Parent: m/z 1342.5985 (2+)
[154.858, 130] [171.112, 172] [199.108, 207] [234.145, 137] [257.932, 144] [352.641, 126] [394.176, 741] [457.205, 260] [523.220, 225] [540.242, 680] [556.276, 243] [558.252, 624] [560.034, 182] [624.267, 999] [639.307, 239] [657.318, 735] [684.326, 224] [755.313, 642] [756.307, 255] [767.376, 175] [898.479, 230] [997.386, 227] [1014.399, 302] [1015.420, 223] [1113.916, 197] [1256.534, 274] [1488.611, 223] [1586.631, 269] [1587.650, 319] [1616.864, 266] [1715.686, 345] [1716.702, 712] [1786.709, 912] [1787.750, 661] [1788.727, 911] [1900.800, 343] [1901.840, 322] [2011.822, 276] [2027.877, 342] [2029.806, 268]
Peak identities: [(234.145, "y2"), (394.176, "y3"), (523.220, "y4"), (624.267, "y5"), (755.313, "y6"), (1014.399, "y8"), (1256.534, "y10"), (1586.631, "y13"), (1715.686, "y14"), (1786.709, "y15"), (2027.877, "y17"), (199.108, "b2"), (558.252, "b7"), (657.318, "b8"), (898.479, "b10"), (997.386, "y8-NH3"), (540.242, "b7-H2O"), (639.307, "b8-H2O"), (767.376, "b9-H2O"), (171.112, "a2"), (457.205, "internal PSGGSA")]
ID: TPSGGSAVQLAETNDLEQMMTEC[Carbamidomethyl]SK (99%)
Modified residues: carbamidomethylation on C23 | Chemical formula: C107H178N30O44S3 | Calculated monoisotopic mass: 2683.1775 Da | Error: +1.8 ppm | Share of listed intensity explained: 59% | Backbone bonds with an ion: 13 of 24 | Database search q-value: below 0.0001 | Order not shown by the fragments: T1-P2, S3-A7, Q9-L10, T13-D15, L16-E17, Q18-M19, S24-K25

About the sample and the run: Conditions of this sample: organism: Bdellovibrio bacteriovorus; material: cells; extract: whole cell extract; method: Q Exactive, HCD, 120 min gradient. The enzyme used for digestion was trypsin. The method of fragmentation was HCD.